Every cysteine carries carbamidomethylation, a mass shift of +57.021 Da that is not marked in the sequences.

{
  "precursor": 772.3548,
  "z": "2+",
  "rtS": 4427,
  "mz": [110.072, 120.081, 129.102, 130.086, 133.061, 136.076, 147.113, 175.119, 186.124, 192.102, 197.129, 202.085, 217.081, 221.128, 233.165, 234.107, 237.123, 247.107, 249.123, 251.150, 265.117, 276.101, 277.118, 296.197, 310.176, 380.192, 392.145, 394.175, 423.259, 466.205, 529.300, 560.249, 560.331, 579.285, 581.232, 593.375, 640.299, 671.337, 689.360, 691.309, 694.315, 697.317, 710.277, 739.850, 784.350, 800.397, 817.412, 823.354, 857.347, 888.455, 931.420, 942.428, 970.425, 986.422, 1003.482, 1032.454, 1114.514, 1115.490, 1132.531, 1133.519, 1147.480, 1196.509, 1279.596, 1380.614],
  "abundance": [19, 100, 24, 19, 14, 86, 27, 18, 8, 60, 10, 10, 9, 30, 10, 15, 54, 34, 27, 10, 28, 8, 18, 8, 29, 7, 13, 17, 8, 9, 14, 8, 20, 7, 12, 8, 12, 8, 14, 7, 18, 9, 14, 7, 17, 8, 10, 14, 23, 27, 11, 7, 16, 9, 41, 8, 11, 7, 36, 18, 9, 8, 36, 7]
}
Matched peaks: imm(H) 110.072, imm(F) 120.081, y1-H2O 129.102, y1-NH3 130.086, imm(Y) 136.076, y1 147.113, int TF-CO 221.128, a2 237.123, b2-H2O 247.107, int TF 249.123, int HI 251.150, b2 265.117, int FE 277.118, y2 310.176, int EHI 380.192, int FED 392.145, b3-H2O 394.175, y3 423.259, int AQEH 466.205, y10 2+ 640.299, y5 689.360, y6-NH3 800.397, y6 817.412, y7 888.455, y8 1003.482, y9-H2O 1114.514, y9-NH3 1115.490, y9 1132.531, y10 1279.596
Peptide candidates:
#1 YTFEDAQEHIYK (confidence 99%)
Modified residues: none | Elemental formula: C71H98N16O23 | Error: -2.6 ppm | Explained intensity: 63% | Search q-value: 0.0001 | Measured neutral mass: 1542.695 Da

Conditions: The sample was sourced from Mus musculus. Experimental condition: genotype: wild type. Protease for the digest: trypsin. Note that the data were acquired on Q Exactive Plus with HCD fragmentation.